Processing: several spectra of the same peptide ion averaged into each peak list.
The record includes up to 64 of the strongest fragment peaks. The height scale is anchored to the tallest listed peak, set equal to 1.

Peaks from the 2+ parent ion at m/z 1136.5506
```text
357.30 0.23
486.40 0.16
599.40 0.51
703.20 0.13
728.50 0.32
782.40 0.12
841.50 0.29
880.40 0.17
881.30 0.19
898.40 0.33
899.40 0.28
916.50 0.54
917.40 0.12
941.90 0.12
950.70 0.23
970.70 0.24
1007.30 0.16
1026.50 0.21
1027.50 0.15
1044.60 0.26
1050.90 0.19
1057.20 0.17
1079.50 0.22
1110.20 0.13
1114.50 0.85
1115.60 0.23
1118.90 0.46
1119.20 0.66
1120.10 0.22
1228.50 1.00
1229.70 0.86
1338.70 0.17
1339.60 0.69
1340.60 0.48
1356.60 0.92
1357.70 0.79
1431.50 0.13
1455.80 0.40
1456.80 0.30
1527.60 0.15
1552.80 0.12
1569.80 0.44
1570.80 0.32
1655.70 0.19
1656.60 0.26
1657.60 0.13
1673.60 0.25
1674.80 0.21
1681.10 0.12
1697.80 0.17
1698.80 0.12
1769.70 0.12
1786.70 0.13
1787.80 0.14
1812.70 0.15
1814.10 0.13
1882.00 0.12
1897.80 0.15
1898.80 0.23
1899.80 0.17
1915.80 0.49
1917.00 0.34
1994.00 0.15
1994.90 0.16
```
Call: DGSLSDQNVQNGSELELELPK [98%]
Matched intensity: 74% | Bond coverage: 17 of 20 | Order not fixed by the main ion series: G12-S13, L19-K21
Marked peaks: 1228.50 [y11] | 1356.60 [y12] | 1229.70 [y11 iso1] | 1114.50 [y10] | 1357.70 [y12 iso1] | 916.50 [b9] | 599.40 [y5] | 1915.80 [b18] | 1569.80 [y14] | 1455.80 [y13] | 1917.00 [b18 iso1] | 898.40 [b9-18] | 1570.80 [y14 iso1] | 728.50 [y6] | 1456.80 [y13 iso1] | 841.50 [y7] | 1656.60 [b16-17] | 1044.60 [b10] | 1673.60 [b16] | 970.70 [y8] | 1898.80 [b18-17] | 357.30 [y3] | 1115.60 [y10 iso1] | 950.70 [y17^2+] | 1079.50 [y20^2+] | 1026.50 [b10-18] | 1655.70 [b16-18] | 1050.90 [y19^2+] | 1338.70 [y12-18] | 1697.80 [y15] | 1007.30 [y18^2+] | 486.40 [y4] | 1812.70 [y16] | 1897.80 [b18-18] | 1527.60 [b15-17] | 1787.80 [b17 iso1] | 1431.50 [b14] | 1657.60 [b16-17 iso1] | 1786.70 [b17] | 703.20 [b7] | 1552.80 [y14-17] | 917.40 [b9 iso1] | 1769.70 [b17-17] | 1698.80 [y15 iso1] | 1882.00 [y17-18]

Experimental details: Species sampled: Schizosaccharomyces pombe. Fragmentation was carried out by CID. Low-resolution MS/MS; allow 0.5 m/z on fragment masses.